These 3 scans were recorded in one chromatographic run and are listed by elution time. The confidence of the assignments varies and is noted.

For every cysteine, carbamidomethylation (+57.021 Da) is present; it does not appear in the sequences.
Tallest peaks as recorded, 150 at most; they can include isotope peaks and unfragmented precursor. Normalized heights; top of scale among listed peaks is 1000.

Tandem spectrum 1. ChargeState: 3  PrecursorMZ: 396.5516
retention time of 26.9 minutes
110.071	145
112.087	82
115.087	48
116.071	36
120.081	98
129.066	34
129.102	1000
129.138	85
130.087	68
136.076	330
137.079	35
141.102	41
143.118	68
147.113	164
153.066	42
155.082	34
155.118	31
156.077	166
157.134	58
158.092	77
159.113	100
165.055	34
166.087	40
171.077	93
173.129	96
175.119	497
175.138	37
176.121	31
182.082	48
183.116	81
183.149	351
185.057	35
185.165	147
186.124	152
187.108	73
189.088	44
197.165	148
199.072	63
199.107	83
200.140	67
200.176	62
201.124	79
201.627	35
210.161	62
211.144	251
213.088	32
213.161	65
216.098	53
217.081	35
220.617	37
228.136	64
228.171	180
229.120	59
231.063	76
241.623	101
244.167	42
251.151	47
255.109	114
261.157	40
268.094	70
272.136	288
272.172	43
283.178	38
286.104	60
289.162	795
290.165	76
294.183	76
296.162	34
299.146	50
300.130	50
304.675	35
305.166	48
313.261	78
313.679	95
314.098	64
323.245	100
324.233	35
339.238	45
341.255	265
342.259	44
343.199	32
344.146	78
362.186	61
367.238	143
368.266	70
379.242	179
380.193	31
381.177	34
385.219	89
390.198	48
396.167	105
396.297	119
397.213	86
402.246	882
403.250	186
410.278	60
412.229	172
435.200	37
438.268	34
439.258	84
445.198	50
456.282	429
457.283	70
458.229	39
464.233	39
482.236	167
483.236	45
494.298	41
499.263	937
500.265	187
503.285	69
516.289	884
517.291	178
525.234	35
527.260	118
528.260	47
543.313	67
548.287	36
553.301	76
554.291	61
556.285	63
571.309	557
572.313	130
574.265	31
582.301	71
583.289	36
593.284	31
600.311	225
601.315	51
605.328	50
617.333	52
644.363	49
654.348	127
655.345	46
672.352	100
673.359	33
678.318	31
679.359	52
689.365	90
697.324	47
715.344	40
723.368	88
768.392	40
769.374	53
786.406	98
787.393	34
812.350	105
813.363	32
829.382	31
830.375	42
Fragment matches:
- 175.12: y1 +R
- 289.16: y2 +N
- 402.25: y3 +L
- 516.29: y4 +N
- 617.33: y5 +T
- 228.17: b2 +KV
- 341.26: b3 +I
- 456.28: b4 +D
- 571.31: b5 +D
- 672.35: b6 +T
- 786.41: b7 +N
- 158.09: y1-NH3
- 272.14: y2-NH3
- 385.22: y3-NH3
- 499.26: y4-NH3
- 600.31: y5-NH3
- 715.34: y6-NH3
- 829.38: y7-H2O
- 210.16: b2-H2O
- 211.14: b2-NH3
- 323.25: b3-H2O
- 438.27: b4-H2O
- 439.26: b4-NH3
- 553.30: b5-H2O
- 654.35: b6-H2O
- 768.39: b7-H2O
- 769.37: b7-NH3
- 200.18: a2
- 313.26: a3
- 543.31: a5
- 644.36: a6
- 185.17: internal-VI-CO
- 189.09: internal-DT-CO
- 199.07: internal-DT-H2O
- 200.14: internal-NL-CO
- 201.12: internal-ID-CO
- 213.16: internal-VI
- 216.10: internal-TN
- 217.08: internal-DT
- 228.14: internal-NL
- 229.12: internal-ID
- 231.06: internal-DD
- 344.15: internal-IDD
- 112.09: imm R-NH3
- 176.12: y1 isotope
- 290.17: y2 isotope
- 342.26: b3 isotope
- 403.25: y3 isotope
- 457.28: b4 isotope
- 500.27: y4-NH3 isotope
- 517.29: y4 isotope
- 572.31: b5 isotope
- 601.32: y5-NH3 isotope
- 673.36: b6 isotope
Ranking:
  KVIDDTNLNR | 99%

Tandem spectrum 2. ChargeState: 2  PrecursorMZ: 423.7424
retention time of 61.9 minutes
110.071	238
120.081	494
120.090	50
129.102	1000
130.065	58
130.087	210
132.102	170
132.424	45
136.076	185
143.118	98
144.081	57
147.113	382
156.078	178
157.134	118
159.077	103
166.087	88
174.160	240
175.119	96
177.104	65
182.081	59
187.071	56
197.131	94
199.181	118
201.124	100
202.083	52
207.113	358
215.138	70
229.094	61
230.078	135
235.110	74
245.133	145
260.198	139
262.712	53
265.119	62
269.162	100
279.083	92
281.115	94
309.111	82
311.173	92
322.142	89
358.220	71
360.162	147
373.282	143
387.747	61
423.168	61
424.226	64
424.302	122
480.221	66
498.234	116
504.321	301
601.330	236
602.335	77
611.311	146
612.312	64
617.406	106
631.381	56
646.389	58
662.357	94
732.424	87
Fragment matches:
- 147.11: y1 +K
- 260.20: y2 +I
- 373.28: y3 +L
- 504.32: y4 +M
- 617.41: y5 +I
- 732.42: y6 +D
- 230.08: b2 +ND
- 129.10: y1-H2O
- 130.09: y1-NH3
- 202.08: a2
- 358.22: internal-IML
- 360.16: internal-DIM
Ranking:
  NDIMLIK | 65%
  NDLMLLK | 30%
Mass alone cannot separate the I and L versions.

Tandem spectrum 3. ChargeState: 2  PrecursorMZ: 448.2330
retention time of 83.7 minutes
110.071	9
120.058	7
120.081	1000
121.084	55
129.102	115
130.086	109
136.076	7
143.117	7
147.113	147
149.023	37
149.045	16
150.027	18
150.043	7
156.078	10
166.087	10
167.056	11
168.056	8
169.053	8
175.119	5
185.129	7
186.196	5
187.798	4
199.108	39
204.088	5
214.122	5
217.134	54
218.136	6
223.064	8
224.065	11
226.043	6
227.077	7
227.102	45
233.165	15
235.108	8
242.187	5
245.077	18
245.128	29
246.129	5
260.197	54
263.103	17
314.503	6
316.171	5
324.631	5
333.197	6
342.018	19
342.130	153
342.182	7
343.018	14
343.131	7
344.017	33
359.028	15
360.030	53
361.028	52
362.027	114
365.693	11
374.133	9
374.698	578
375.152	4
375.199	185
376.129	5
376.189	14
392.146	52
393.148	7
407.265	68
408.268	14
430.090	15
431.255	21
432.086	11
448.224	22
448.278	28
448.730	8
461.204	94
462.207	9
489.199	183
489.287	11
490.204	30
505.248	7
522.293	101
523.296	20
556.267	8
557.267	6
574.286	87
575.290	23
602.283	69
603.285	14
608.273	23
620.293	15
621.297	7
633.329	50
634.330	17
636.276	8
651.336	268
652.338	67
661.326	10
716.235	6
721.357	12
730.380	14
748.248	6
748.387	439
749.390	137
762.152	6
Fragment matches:
- 147.11: y1 +K
- 260.20: y2 +L
- 407.27: y3 +F
- 522.29: y4 +D
- 651.34: y5 +E
- 748.39: y6 +P
- 374.70: y6++
- 245.13: b2 +FP
- 489.20: b4 +ED
- 129.10: y1-H2O
- 130.09: y1-NH3
- 242.19: y2-H2O
- 633.33: y5-H2O
- 730.38: y6-H2O
- 365.69: y6-H2O++
- 217.13: a2
- 461.20: a4
- 199.11: internal-PE-CO
- 227.10: internal-PE
- 235.11: internal-DF-CO
- 245.08: internal-ED
- 263.10: internal-DF
- 342.13: internal-PED
- 374.13: internal-EDF-H2O
- 376.19: internal-DFL
- 392.15: internal-EDF
- 602.28: internal-PEDFL
- 120.08: imm F
- 121.08: imm F isotope
- 218.14: a2 isotope
- 246.13: b2 isotope
- 343.13: internal-PED isotope
- 375.20: y6++ isotope
- 393.15: internal-EDF isotope
- 408.27: y3 isotope
- 462.21: a4 isotope
- 490.20: b4 isotope
- 523.30: y4 isotope
- 603.29: internal-PEDFL isotope
- 634.33: y5-H2O isotope
- 652.34: y5 isotope
- 749.39: y6 isotope
Ranking:
  FPEDFLK | 99%

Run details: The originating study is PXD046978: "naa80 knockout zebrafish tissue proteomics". Biological source: Danio rerio. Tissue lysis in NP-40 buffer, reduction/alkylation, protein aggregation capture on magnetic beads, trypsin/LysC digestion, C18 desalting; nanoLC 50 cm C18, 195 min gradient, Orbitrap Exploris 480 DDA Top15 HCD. Protease for the digest: trypsin. The measurements used Orbitrap Exploris 480 as the mass spectrometer and HCD for fragmentation.